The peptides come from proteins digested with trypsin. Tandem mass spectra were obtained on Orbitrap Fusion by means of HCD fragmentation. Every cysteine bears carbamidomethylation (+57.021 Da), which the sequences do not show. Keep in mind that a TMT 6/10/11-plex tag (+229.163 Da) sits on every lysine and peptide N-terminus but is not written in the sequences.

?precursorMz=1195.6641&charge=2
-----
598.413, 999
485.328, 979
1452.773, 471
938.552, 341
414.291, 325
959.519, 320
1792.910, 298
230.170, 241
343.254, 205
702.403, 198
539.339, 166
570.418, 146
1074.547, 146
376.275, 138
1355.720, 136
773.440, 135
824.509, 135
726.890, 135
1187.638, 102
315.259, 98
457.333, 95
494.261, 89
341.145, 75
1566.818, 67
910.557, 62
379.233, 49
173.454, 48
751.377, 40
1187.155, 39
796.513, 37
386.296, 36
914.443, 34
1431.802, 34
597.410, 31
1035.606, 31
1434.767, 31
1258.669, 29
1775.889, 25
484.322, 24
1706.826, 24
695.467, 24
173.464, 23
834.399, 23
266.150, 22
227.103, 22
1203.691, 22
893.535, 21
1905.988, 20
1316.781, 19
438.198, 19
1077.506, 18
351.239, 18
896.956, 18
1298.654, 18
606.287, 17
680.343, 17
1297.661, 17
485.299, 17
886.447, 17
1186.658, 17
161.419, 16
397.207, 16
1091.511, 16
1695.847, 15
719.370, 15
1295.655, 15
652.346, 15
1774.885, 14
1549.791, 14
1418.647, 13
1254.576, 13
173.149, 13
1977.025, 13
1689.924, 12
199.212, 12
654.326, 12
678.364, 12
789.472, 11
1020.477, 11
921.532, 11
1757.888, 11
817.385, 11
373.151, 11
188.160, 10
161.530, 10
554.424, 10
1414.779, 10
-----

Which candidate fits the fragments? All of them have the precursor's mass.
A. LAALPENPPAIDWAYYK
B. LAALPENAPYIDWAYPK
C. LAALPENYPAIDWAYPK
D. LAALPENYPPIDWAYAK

A = LAALPENPPAIDWAYYK.

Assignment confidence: 0.99
Annotation:
376.275	y1
539.339	y2
702.403	y3
773.440	y4
959.519	y5
1074.547	y6
1187.638	y7
1258.669	y8
1355.720	y9
678.364	y9++
1452.773	y10
726.890	y10++
1566.818	y11
1695.847	y12
1792.910	y13
896.956	y13++
1905.988	y14
1977.025	y15
343.254	b1
414.291	b2
485.328	b3
598.413	b4
695.467	b5
824.509	b6
938.552	b7
1035.606	b8
1203.691	b10
1316.781	b11
1431.802	b12
1434.767	y10-H2O
1549.791	y11-NH3
1774.885	y13-H2O
1775.889	y13-NH3
921.532	b7-NH3
1414.779	b12-NH3
315.259	a1
386.296	a2
457.333	a3
570.418	a4
796.513	a6
910.557	a7
1186.658	parent-H2O++
1187.155	parent-NH3++
227.103	int(PE)
266.150	int(PPA)
341.145	int(PEN)
373.151	int(DWA)
379.233	int(PPAI)
397.207	int(PAID)
438.198	int(PENP)
494.261	int(PPAID)
606.287	int(PENPPA)
654.326	int(PAIDWA)
680.343	int(PPAIDW)
230.170	cleaved tag